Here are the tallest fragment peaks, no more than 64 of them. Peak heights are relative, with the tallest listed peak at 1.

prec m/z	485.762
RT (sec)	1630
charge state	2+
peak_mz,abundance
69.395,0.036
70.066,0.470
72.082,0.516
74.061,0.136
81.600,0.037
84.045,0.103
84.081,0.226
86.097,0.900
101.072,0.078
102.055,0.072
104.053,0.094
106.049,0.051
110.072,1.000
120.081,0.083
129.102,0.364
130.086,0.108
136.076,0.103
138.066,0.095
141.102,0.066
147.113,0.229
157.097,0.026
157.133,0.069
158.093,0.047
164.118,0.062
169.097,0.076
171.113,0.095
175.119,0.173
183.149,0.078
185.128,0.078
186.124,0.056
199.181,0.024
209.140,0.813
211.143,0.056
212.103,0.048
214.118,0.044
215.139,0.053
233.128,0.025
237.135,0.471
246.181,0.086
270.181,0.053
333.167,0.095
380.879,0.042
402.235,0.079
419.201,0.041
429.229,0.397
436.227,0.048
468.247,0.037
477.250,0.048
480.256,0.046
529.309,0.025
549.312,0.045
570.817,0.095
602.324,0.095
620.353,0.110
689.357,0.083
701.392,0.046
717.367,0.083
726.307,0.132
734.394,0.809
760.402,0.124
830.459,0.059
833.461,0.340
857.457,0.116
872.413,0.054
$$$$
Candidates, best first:
  HVNALFNR, probability 99%
Elemental formula: C43H67N15O11
Theoretical neutral mass: 969.5144 Da
Matched intensity: 57%
Bond coverage: 6 of 7
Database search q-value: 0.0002
Protein's organism: Paracoccus denitrificans
What each peak is: y(1) (175.12), y(3) (436.23), y(4) (549.31), y(5) (620.35), y(6) (734.39), y(7) (833.46), b(2) (237.14), y(1)-NH3 (158.09), y(3)-NH3 (419.20), y(6)-NH3 (717.37), b(3)-H2O (333.17), a(2) (209.14), prec-NH3++ (477.25), int(AL-CO) (157.13), int(AL) (185.13), int(VN-CO) (186.12), int(VN) (214.12), V immonium (72.08), L/I immonium (86.10), H immonium (110.07), F immonium (120.08)

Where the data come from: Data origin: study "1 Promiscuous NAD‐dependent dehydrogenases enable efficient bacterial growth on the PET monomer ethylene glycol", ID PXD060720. Organism: Paracoccus denitrificans SD1. Protease: trypsin. MS/MS on Orbitrap Exploris 480, fragmentation by HCD.